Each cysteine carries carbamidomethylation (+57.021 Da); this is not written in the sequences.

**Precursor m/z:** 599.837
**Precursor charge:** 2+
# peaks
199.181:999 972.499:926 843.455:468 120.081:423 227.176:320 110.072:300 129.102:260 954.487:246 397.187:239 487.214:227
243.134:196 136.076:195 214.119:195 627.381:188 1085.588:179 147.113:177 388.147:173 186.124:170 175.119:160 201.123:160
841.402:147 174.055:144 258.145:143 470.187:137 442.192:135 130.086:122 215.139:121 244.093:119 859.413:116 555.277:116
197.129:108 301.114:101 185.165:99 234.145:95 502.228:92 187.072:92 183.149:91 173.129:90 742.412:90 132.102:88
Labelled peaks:
y1: 132.102
y5: 627.381
y6: 742.412
y7: 843.455
y8: 972.499
y9: 1085.588
b2: 227.176
y2-H2O: 243.134
y8-H2O: 954.487
a2: 199.181
int(ETDR): 502.228
Possible sequences:
#1 LLETDRPLEI [0.99]
Modifications: none
Formula: C53H91N13O18
Theoretical neutral mass: 1197.6605 Da
Matched intensity: 45%
Backbone bonds with an ion: 6 of 9
Precursor neutral mass: 1197.659 Da
Order not shown by the fragments: R6-E9

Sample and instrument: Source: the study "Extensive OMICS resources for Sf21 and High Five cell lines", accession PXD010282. Species listed for the study: Spodoptera frugiperda and Trichoplusia ni. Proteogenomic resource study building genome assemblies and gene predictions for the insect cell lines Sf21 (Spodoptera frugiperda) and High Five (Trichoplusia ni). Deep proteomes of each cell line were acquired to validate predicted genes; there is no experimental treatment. Recorded for this sample: strain: Sf21; material: cells; extract: tryptic peptides, high pH reversed-phase prefractionated; method: MaxQuant Andromeda peak list, HCD FTMS. Protease used: trypsin. Peaks come from MaxQuant's processed lists, in which most multiply charged fragments are given as 1+.